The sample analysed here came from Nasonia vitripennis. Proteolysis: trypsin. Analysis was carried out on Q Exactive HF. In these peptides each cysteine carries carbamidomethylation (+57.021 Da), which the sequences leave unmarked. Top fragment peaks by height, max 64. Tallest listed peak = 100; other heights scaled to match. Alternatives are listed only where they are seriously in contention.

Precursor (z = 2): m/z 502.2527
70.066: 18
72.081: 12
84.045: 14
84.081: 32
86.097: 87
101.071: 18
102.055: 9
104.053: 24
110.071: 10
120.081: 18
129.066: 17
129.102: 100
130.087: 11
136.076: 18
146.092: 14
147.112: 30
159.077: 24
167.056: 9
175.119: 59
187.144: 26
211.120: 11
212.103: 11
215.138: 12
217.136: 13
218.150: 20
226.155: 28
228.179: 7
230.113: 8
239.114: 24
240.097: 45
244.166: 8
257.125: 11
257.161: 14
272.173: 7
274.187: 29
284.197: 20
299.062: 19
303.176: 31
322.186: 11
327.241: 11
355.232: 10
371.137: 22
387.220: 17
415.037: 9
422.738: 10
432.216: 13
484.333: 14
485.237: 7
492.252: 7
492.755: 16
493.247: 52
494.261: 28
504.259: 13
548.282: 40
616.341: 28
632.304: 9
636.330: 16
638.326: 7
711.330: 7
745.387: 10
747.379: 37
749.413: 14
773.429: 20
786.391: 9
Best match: QQMIAEQR (confidence 99%)
Modified residues: none; Chemical formula: C40H70N14O14S; Calculated mass: 1002.4917 Da; Precursor error: -0.8 ppm; Intensity explained: 36%; Bonds covered: 5 of 7; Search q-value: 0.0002; Protein's organism: Nasonia vitripennis; Residues whose order the peaks leave open: I4-A5
Annotation: 86.097 [imm L/I] | 175.119 [y1] | 493.247 [p-18^2+] | 240.097 [b2-17] | 747.379 [y6] | 303.176 [y2] | 616.341 [y5] | 239.114 [b2-18] | 104.053 [imm M] | 371.137 [b3-17] | 101.071 [a1] | 84.045 [imm E-18] | 432.216 [y3] | 257.125 [b2] | 102.055 [imm E]